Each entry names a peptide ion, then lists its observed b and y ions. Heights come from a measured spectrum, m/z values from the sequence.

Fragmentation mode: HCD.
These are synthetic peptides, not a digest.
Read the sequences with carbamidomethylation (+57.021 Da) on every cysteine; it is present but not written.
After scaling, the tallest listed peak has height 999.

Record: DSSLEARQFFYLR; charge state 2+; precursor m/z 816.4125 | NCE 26
175.119|140 [y1]
451.266|30 [y3]
550.804|300 [y8++]
591.283|10 [b10++]
598.335|30 [y4]
672.815|10 [b11++]
715.383|30 [y11++]
745.403|30 [y5]
758.899|999 [y12++]
873.462|40 [y6]
1034.490|30 [b9]
1181.559|30 [b10]
1344.622|30 [b11]
1457.706|70 [b12]

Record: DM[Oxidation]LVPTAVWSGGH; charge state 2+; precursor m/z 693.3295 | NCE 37
156.077|200 [y1]
213.098|40 [y2]
263.070|999 [b2]
270.120|70 [y3]
357.152|200 [y4]
376.154|460 [b3]
456.222|20 [y9++]
475.222|20 [b4]
543.231|190 [y5]
642.299|60 [y6]
713.337|40 [y7]
814.384|20 [y8]
911.437|190 [y9]
1010.505|10 [y10]

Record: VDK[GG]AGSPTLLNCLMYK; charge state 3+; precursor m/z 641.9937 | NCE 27
147.113|210 [y1]
215.103|100 [b2]
310.176|250 [y2]
385.196|40 [b7++]
414.691|30 [y6++]
435.719|60 [b8++]
441.217|150 [y3]
457.241|90 [b3]
471.233|120 [y7++]
492.261|60 [b9++]
527.775|50 [y8++]
528.278|200 [b4]
554.301|100 [y4]
578.299|40 [y9++]
626.825|170 [y10++]
672.331|230 [b6]
714.331|260 [y5]
769.384|60 [b7]
828.374|999 [y6]
870.432|330 [b8]
941.458|689 [y7]
983.516|310 [b9]
1054.542|220 [y8]
1155.590|110 [y9]

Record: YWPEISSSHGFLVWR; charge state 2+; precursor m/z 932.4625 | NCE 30
175.119|20 [y1]
350.150|80 [b2]
361.198|30 [y2]
460.267|20 [y3]
588.301|30 [y10++]
644.844|80 [y11++]
709.365|30 [y12++]
757.891|999 [y13++]
777.441|70 [y6]
850.931|70 [y14++]
914.500|70 [y7]
1001.532|50 [y8]
1088.564|50 [y9]
1175.596|170 [y10]
1288.680|60 [y11]
1417.722|20 [y12]
1514.775|190 [y13]

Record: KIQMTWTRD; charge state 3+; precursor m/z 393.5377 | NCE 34
134.045|50 [y1]
185.626|20 [b3++]
242.186|70 [b2]
289.140|20 [y4++]
290.146|120 [y2]
301.670|10 [b5++]
370.245|410 [b3]
391.194|999 [y3]
445.234|20 [b7++]
501.285|200 [b4]
577.273|979 [y4]
602.333|30 [b5]
678.321|250 [y5]

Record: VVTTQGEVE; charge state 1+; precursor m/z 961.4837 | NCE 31
199.144|999 [b2]
247.129|340 [y2]
300.192|609 [b3]
401.239|200 [b4]
433.193|100 [y4]
529.298|280 [b5]
561.251|350 [y5]
586.320|320 [b6]
662.299|300 [y6]
715.362|579 [b7]
763.347|90 [y7]

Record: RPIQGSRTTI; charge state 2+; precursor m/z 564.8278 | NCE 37
132.102|130 [y1]
233.150|240 [y2]
254.161|50 [b2]
334.197|20 [y3]
367.245|140 [b3]
398.233|400 [b7++]
448.757|100 [b8++]
486.777|210 [y9++]
495.304|170 [b4]
499.281|460 [b9++]
552.325|90 [b5]
577.330|30 [y5]
634.352|190 [y6]
639.357|200 [b6]
762.410|400 [y7]
875.495|200 [y8]
972.547|999 [y9]

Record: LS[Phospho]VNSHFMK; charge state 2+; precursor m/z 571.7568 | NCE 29
147.113|450 [y1]
278.153|330 [y2]
281.090|130 [b2]
382.181|190 [y6++]
425.222|340 [y3]
431.716|60 [y7++]
515.215|30 [y8++]
562.281|290 [y4]
649.313|450 [y5]
763.356|999 [y6]
862.424|210 [y7]
1029.422|40 [y8]

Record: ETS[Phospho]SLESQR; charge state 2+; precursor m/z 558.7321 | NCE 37
175.119|170 [y1]
231.098|30 [b2]
303.178|80 [y2]
390.210|579 [y3]
519.252|999 [y4]
632.336|390 [y5]
719.368|200 [y6]
886.367|20 [y7]